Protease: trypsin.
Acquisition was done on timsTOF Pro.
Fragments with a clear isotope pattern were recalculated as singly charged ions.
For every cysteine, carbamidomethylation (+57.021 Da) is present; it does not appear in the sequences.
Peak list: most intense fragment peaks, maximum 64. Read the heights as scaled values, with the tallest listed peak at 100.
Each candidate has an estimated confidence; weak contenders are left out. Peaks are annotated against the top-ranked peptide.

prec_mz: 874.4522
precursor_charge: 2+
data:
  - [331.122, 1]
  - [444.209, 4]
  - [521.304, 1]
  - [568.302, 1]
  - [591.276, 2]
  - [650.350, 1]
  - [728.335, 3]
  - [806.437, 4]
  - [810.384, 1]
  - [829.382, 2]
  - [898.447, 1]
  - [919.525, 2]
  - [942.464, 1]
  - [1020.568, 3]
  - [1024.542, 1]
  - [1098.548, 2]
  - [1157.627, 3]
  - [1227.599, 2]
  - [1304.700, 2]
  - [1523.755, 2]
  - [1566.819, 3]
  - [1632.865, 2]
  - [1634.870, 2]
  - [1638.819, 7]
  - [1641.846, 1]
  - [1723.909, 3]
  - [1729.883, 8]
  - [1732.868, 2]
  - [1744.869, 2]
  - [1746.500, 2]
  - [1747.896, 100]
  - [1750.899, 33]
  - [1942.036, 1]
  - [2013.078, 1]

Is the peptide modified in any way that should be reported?
No, none.

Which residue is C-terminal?
It is lysine (K).

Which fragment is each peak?
mz,ion
521.304,y4
650.350,y5
806.437,y7
919.525,y8
1020.568,y9
1157.627,y10
1304.700,y11
1632.865,y14
331.122,b3
444.209,b4
591.276,b5
728.335,b6
829.382,b7
942.464,b8
1098.548,b10
1227.599,b11
1747.896,precursor

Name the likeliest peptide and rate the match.
DSQLFHTIGVEFLNK - confident

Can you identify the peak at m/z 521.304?
At m/z 521.304: y4, corresponding to the last 4 residues (FLNK), charge 1+.

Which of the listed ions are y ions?
y4, y5, y7, y8, y9, y10, y11 and y14.

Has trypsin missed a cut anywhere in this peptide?
There are none.